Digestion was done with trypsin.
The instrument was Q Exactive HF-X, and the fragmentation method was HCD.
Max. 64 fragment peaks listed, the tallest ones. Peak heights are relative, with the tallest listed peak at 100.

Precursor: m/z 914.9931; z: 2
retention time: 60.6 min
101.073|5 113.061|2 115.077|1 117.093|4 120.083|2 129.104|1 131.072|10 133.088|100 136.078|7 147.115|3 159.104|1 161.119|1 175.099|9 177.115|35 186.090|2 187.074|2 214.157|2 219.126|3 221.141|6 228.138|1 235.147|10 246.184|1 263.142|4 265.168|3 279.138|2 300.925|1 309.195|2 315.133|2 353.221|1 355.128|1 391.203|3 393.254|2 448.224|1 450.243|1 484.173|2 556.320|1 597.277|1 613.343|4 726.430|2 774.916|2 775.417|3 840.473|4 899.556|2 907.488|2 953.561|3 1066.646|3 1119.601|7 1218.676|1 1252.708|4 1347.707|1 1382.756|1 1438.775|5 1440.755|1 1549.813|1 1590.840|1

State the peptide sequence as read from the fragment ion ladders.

A precursor at m/z 914.9931 with charge 2+ means a neutral mass of 1827.972 Da.

Series: y; read from: C-terminus; start: water plus a proton (19.018):
y1 147.115: +128.097 = K
y2 246.184: +99.069 = V
y3 393.254: +147.070 = F
y4 556.320: +163.066 = Y
y5 613.343: +57.023 = G
y6 726.430: +113.087 = L/I
y7 840.473: +114.043 = N
y8 953.561: +113.088 = L/I
y9 1066.646: +113.085 = L/I
y(n) 1252.708: +186.062 = a gap that fits W, or A + D, or E + G (order open)
y(n) 1438.775: +186.067 = a gap that fits W, or A + D, or E + G (order open)
Mass difference, last y ion to MH+: 390.20 = a gap, not read here

b series, N-terminal end first, starting from the mass of a proton (1.007):
b2 263.142: +262.135 = a gap that fits V + Y (order open)
b3 391.203: +128.061 = Q
b4 448.224: +57.021 = G

From b 448.224, y 1252.708 and the neutral mass: 129.05 = E

These steps get as far as [262.135]QGE[186.062]LLNLGYFVK, leaving the gaps open. L stands for leucine or isoleucine, which have the same mass.

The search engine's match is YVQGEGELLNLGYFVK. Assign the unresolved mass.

YV weighs 262.132, for the gap of 262.135.
GE weighs 186.064, for the gap of 186.062.
Its calculated mass is 1827.941 Da, and the precursor gives 1827.972.

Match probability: 0.99
Annotation:
101.073: imm. Q
120.083: imm. F
129.104: y1-H2O
136.078: imm. Y
147.115: y1
235.147: a2
246.184: y2
263.142: b2
315.133: internal QGE
391.203: b3
393.254: y3
448.224: b4
556.320: y4
613.343: y5
726.430: y6
774.916: y14-H2O(2+)
775.417: y14-H2O(2+) M+1
840.473: y7
953.561: y8
1066.646: y9
1252.708: y11
1438.775: y13
1549.813: y14-NH3